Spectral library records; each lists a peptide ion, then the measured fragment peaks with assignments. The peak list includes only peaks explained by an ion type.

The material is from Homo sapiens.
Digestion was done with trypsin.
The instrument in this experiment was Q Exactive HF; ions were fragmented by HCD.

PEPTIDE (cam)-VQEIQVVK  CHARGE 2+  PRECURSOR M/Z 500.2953
72.082 20 (imm(V)), 84.045 4 (imm(E-H2O)),
84.081 29 (imm(K-NH3)), 86.097 15 (imm(L/I)),
101.071 8 (imm(Q)), 129.102 100 (a1+),
130.087 5 (y1-NH3+), 147.113 10 (y1+),
200.139 1 (int QV-CO), 228.135 2 (int QV),
242.150 4 (int IQ), 246.181 7 (y2+),
258.108 2 (int QE), 285.155 5 (b2+),
341.219 2 (int IQV), 345.249 4 (y3+),
353.182 4 (int QEI-H2O), 371.192 10 (int QEI),
414.199 4 (b3+), 456.287 2 (y4-NH3+),
470.261 3 (int EIQV), 473.306 3 (y4+),
527.281 2 (b4+), 586.392 5 (y5+),
715.435 10 (y6+), 826.466 5 (y7-NH3+),
843.491 5 (y7+)
Certainty: 0.90